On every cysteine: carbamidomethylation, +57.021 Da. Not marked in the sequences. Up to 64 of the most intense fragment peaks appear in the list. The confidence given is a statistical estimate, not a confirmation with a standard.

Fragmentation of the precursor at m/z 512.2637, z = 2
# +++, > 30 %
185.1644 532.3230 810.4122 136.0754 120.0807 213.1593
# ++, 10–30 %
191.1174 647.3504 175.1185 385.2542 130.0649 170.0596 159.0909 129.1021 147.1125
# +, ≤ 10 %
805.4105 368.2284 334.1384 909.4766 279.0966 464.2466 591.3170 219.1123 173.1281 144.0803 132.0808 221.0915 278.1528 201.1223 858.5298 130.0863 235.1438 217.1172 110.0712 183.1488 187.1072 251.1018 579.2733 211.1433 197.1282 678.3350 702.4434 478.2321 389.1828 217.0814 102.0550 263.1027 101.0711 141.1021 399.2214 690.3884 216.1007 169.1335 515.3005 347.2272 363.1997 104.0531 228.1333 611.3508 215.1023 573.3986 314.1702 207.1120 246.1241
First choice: AFDVLAEMK (0.99)
Calculated mass: 1022.5107 Da | Mass error: +2.1 ppm | Order taken from the database: A1-F2, A6-E7
Interpreted peaks:
* 147.11 = y1 +K
* 278.15 = y2 +M
* 478.23 = y4 +AE
* 591.32 = y5 +L
* 690.39 = y6 +V
* 805.41 = y7 +D
* 219.11 = b2 +AF
* 334.14 = b3 +D
* 129.10 = y1-18
* 130.09 = y1-17
* 389.18 = y3-18
* 191.12 = a2
* 102.06 = E immonium
* 104.05 = M immonium
* 120.08 = F immonium

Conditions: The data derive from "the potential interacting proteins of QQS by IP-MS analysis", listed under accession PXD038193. Sample species: Arabidopsis thaliana. Conditions of this sample: material: anthers; time: flower stage 12-15; genotype: QQS overexpression (35S:QQS-Flag); extract: anti-FLAG immunoprecipitation. Protease used: trypsin. Instrument and fragmentation method: LTQ, HCD.